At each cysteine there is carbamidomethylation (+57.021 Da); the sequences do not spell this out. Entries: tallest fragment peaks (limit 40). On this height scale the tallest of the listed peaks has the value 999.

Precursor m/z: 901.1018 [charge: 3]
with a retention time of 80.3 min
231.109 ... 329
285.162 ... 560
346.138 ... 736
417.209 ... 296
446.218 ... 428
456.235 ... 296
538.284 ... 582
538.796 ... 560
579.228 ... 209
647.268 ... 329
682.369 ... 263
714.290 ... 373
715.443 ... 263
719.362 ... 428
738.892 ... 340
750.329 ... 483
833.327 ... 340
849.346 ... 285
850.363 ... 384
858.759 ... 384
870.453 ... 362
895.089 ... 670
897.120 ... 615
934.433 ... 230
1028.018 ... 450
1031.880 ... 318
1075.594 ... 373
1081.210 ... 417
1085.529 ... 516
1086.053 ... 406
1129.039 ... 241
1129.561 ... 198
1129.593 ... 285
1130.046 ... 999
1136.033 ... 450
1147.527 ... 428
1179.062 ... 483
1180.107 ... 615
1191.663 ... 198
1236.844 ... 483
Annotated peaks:
* 346.138 = b(3)
* 895.089 = precursor-H2O+++
* 538.284 = y(10)++
* 1085.529 = y(19)++
* 1028.018 = y(18)++
* 1075.594 = y(10)
* 870.453 = y(15)++
* 647.268 = b(6)
* 849.346 = b(8)
* 715.443 = y(6)
* 1129.039 = y(20)++
Interpretation: MVDVSDDSLYTTWIGTDSLLEGRK (0.90)
Modifications: none
Chemical formula: C117H185N29O42S
Theoretical neutral mass: 2700.2953 Da
Intensity explained: 29%
Bonds covered: 8 of 23
Precursor neutral mass: 2700.284 Da
Stretches of unproven order: M1-D3, D7-S8, Y10-I14, G15-S18, L19-K24

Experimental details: Digestion enzyme: trypsin.